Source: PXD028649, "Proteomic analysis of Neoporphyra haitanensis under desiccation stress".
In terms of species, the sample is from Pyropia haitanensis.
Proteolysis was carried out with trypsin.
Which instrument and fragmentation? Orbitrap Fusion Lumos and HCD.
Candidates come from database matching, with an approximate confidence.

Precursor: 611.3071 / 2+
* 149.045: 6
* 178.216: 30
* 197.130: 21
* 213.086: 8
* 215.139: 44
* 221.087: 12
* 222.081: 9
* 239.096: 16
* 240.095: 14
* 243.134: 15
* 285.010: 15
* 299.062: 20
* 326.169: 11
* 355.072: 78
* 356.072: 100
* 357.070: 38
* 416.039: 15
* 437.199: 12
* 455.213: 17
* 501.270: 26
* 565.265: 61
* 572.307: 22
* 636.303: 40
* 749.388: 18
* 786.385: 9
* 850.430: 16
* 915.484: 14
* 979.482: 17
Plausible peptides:
1. EIETLAPSSM[Oxidation]K (prob. 99%)
Elemental formula: C51H88N12O20S | Cleavages seen: 5 of 10 | Observed mass: 1220.600 Da
Marked peaks: 565.265 (y5) | 215.139 (a2) | 636.303 (y6) | 501.270 (y5-CH4SO) | 572.307 (y6-CH4SO) | 749.388 (y7) | 455.213 (b4-H2O) | 979.482 (y9) | 850.430 (y8) | 243.134 (b2) | 915.484 (y9-CH4SO)